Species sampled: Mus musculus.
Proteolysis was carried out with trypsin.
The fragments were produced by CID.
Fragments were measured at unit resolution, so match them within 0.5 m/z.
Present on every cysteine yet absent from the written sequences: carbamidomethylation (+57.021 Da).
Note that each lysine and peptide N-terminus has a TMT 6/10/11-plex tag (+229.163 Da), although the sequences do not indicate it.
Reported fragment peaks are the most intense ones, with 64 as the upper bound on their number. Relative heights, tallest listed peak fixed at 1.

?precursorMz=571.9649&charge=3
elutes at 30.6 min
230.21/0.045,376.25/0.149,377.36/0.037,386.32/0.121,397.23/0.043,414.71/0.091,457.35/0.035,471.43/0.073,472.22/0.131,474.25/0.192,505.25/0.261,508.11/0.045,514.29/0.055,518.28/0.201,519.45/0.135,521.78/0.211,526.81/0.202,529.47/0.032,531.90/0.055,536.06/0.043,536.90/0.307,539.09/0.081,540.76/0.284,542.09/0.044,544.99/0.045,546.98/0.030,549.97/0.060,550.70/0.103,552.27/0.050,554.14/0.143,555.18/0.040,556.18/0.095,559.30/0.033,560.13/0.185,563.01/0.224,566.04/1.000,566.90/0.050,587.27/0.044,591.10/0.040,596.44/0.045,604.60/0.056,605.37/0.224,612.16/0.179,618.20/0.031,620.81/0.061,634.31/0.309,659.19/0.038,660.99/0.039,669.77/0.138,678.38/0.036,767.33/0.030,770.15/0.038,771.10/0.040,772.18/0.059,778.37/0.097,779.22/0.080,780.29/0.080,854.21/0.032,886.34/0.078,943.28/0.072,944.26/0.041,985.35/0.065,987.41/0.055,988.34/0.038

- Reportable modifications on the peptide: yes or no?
  The answer is no.

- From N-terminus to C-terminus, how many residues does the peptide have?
  Residue count: 11.

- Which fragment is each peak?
  precursor-H2O(3+) = 566.04, y3 = 634.31, b8(2+) = 540.76, y2 = 505.25, b9(2+) = 605.37, b2 = 474.25, y1 = 376.25, b7(2+) or y6(2+) = 472.22, y4(2+) = 386.32, y5(2+) = 414.71, b6 = 886.34, y9(2+) = 620.81, b4 = 659.19, y1 13C = 377.36, y10(2+) = 678.38

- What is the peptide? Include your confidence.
  EDQGLNGHEEK - 99%

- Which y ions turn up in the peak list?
  y1, y2, y3, y4, y5, y9 and y10.

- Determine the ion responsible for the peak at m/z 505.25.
  m/z 505.25 is y2: the last 2 residues (EK), charge 1+.

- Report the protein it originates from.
  Polyadenylate-binding protein-interacting protein 2B (Paip2b, Q91W45), residues 30 to 40.